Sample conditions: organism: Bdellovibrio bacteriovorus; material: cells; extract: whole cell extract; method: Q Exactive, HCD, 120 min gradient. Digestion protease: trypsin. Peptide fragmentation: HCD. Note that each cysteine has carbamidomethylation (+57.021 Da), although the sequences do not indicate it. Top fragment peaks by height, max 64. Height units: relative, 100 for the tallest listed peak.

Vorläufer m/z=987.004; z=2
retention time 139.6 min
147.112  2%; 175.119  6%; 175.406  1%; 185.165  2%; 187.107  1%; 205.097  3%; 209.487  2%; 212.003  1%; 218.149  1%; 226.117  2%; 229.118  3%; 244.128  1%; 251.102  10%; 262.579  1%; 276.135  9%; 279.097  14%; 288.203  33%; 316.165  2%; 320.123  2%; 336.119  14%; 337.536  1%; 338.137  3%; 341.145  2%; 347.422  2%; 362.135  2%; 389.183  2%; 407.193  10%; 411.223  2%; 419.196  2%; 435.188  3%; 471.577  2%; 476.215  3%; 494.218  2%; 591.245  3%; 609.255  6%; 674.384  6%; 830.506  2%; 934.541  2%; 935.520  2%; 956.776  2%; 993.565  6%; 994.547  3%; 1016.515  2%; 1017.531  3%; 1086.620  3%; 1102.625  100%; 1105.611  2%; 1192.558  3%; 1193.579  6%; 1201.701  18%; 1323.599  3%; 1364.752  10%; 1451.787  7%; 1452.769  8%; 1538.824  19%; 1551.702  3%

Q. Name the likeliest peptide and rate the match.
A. YDGVSSYVPAFLSLADIR
Chance of being right: 99%

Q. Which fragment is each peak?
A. 175.119 -> y1; 187.107 -> internal VS; 226.117 -> internal GVS-H2O; 229.118 -> internal DI; 244.128 -> internal GVS; 251.102 -> a2; 279.097 -> b2; 288.203 -> y2; 316.165 -> internal PAF; 320.123 -> internal SSY-H2O; 336.119 -> b3; 338.137 -> internal SSY; 407.193 -> a4; 435.188 -> b4; 591.245 -> b6-H2O; 609.255 -> b6; 674.384 -> y6; 934.541 -> y8; 1102.625 -> y10; 1201.701 -> y11; 1364.752 -> y12; 1451.787 -> y13; 1538.824 -> y14

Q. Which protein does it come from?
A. Cell wall surface anchor family protein (Bd0884, Q6MPH0, Bdellovibrio bacteriovorus), residues 454 to 471.

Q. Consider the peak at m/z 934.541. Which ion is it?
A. Ion: y8. m/z: 934.541. Corresponds to the last 8 residues (FLSLADIR), charge 1+.